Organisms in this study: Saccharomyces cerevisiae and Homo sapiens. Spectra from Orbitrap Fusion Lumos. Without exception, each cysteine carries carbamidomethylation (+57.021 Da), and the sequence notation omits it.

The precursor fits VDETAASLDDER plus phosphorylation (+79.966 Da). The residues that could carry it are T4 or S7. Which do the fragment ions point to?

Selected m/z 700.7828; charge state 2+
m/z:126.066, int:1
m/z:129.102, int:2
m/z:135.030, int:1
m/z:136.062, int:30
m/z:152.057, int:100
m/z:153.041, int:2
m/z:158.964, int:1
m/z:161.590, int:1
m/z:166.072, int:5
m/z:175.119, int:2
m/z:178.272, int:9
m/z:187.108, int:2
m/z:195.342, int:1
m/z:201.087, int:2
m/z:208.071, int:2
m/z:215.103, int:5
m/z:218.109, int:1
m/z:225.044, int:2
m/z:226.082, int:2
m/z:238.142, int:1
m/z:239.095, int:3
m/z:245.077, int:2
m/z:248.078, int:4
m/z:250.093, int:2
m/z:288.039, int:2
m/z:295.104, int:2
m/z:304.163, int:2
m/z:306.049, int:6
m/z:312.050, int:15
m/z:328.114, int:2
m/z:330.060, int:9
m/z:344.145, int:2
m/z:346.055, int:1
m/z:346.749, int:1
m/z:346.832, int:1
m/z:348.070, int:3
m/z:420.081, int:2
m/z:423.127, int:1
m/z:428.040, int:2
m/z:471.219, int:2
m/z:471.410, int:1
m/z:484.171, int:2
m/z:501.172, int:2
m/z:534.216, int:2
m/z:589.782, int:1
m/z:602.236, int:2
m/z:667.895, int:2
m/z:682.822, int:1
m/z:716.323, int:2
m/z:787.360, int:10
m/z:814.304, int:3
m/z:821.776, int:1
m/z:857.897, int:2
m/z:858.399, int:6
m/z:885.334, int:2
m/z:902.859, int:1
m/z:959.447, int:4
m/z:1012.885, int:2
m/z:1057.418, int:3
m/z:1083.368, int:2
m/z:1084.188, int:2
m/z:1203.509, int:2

The ions y6 at 814.304 and y7 at 885.334 fit S7 and not T4. The residue carrying it is S7: VDETAAS(ph)LDDER.

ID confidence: very strong
Annotated peaks: y1 at 175.12; a2 at 187.11; b2 at 215.10; y2 at 304.16; b3 at 344.15; y4 at 534.22; y6-H3PO4 at 716.32; y7-H3PO4 at 787.36; y6 at 814.30; y8-H3PO4 at 858.40; y7 at 885.33; y9-H3PO4 at 959.45; y9 at 1057.42; y11-H3PO4 at 1203.51